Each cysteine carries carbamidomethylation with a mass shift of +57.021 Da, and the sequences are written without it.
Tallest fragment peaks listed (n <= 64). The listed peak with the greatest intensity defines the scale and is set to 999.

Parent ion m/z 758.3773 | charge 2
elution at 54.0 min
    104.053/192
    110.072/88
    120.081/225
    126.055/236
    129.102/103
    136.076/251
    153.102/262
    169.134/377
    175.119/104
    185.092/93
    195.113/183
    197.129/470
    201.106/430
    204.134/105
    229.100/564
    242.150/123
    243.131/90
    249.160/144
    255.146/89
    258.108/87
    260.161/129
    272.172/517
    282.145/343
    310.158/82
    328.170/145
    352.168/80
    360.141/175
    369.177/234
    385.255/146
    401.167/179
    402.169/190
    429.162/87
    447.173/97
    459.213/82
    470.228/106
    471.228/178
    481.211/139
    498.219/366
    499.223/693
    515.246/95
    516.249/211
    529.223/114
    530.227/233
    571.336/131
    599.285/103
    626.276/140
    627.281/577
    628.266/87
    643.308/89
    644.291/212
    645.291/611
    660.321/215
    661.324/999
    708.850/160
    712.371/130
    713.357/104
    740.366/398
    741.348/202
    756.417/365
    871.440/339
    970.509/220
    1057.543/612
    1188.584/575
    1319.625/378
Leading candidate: VPMMSVDNAWIPR
ID confidence: toss-up, 50%
Not ruled out: VPMMSVDNAWLPR, toss-up, 50%
Precursor neutral mass: 1514.740 Da
Assignments for the first candidate: 1057.54 (y9) | 1188.58 (y10) | 272.17 (y2) | 197.13 (b2) | 1319.63 (y11) | 169.13 (a2) | 756.42 (y6) | 871.44 (y7) | 970.51 (y8) | 660.32 (y11 2+) | 104.05 (imm. M) | 360.14 (internal PMM) | 385.26 (y3) | 328.17 (b3) | 571.34 (y4) | 175.12 (y1) | 447.17 (internal PMMS) | 255.15 (y2-NH3) | 310.16 (b3-H2O) | 459.21 (b4)

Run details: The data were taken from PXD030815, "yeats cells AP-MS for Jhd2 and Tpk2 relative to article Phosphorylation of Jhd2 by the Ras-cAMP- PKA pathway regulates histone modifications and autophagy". In terms of species, the sample is from Saccharomyces cerevisiae. Yeast grown in YPD to OD600 1.0; bead-beater lysis; anti-FLAG or IgG bead pull-down of tagged bait; on-bead reduction, alkylation, trypsin digestion; C18 desalting; nanoLC (PepMap C18, 70 min gradient) on Q Exactive HF, DDA; Proteome Discoverer search with phosphosites. Conditions of this sample: material: affinity-purified protein complexes from cell lysate; medium: YPD rich medium; time: grown to OD600 1.0; extract: anti-FLAG or IgG bead affinity purification, on-bead trypsin digest. The enzyme used for digestion was trypsin. Mass spectrometer Q Exactive HF, fragmentation HCD.